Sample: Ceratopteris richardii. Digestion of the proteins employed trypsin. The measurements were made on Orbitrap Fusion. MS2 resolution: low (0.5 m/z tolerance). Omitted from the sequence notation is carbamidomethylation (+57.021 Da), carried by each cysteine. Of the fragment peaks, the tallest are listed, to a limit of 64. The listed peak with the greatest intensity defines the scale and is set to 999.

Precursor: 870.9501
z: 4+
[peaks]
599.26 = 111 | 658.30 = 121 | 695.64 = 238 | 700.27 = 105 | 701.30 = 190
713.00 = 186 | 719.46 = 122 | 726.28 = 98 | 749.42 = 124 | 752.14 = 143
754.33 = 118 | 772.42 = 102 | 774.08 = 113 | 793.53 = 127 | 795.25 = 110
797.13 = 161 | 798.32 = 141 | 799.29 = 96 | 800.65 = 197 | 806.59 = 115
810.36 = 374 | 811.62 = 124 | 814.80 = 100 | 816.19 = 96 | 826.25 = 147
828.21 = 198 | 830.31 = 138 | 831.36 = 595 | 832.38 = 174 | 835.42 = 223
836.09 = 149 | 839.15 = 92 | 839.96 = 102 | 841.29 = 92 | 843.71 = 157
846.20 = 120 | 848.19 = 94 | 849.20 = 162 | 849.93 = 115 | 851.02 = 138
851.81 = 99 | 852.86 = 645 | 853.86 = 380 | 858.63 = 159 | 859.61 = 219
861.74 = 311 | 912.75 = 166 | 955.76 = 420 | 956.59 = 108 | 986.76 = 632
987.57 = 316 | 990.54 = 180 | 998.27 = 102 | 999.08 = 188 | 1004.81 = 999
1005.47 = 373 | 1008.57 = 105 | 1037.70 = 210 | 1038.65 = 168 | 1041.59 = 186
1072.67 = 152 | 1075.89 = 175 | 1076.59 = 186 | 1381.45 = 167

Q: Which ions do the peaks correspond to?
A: 810.36 y8 | 1008.57 y10 +VV | 752.14 y15²⁺ | 852.86 y17²⁺ +SD | 986.76 y20²⁺ +PGL | 831.36 y24³⁺ | 955.76 y27³⁺ +EDE | 1004.81 y28³⁺ +F | 599.26 b6-H2O | 990.54 b9 or y10-H2O | 1037.70 b19-H2O²⁺ or y29³⁺

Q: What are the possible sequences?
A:
1) AALDVFEDEPYMKPGLSDLPNAVVVPHIASASK [99%]